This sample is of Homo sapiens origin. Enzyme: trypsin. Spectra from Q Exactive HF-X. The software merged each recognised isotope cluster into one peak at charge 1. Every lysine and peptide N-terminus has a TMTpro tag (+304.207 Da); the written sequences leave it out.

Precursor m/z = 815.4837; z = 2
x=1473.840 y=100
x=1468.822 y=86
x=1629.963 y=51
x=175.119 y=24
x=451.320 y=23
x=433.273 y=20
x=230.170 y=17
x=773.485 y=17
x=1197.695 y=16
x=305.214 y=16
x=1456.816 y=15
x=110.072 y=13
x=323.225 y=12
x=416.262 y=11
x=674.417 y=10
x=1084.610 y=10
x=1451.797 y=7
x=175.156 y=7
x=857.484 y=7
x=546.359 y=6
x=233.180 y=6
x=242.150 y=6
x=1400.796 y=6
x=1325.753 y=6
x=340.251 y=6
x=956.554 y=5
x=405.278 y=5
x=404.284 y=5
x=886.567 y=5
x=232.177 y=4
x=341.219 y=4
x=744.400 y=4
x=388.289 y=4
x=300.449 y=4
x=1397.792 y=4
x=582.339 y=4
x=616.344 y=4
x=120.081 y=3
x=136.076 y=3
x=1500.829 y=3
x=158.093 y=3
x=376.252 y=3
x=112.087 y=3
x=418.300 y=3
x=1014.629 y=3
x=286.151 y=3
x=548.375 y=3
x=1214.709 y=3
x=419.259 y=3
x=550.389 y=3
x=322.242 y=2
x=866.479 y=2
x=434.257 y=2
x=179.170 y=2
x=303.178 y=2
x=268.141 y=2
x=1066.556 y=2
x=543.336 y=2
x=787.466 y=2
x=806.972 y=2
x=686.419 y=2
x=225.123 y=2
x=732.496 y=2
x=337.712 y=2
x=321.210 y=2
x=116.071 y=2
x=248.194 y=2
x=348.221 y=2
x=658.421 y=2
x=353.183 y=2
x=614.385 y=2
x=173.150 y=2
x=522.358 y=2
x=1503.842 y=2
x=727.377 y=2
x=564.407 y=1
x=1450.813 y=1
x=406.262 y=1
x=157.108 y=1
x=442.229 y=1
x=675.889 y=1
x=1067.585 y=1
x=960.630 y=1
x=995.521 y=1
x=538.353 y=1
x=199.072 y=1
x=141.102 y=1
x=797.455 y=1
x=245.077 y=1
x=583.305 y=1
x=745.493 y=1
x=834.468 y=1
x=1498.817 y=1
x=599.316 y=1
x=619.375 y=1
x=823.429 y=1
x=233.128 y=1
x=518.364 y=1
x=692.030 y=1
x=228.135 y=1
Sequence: QIQVLQAQ(deam)LQR
Estimated confidence: firm
Modifications: deamidation on Q8
Formula: C65[13C]7H125N19[15N]2O21
Calculated mass: 1628.9534 Da
Mass error: -0.4 ppm
Matched intensity: 36%
Cleavages seen: 9 of 10
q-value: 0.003
Species: Homo sapiens
Observed mass: 1628.953 Da
Ions assigned: y1 175.119, y2 303.178, y3 416.262, y5 616.344, y6 744.400, y7 857.484, y8 956.554, y9 1084.610, y10 1197.695, b1 433.273, b2 546.359, b3 674.417, b4 773.485, b5 886.567, b6 1014.629, b8 1214.709, y1-H2O 157.108, y1-NH3 158.093, y2-NH3 286.151, y5-NH3 599.316, y6-NH3 727.377, y9-NH3 1067.585, a1 405.278, a2 518.364, a4 745.493, parent-NH3++ 806.972, parent 1629.963, int(IQV) 341.219, int(LQAQ(deam)) 442.229, imm. R-NH3 112.087, cleaved tag 305.214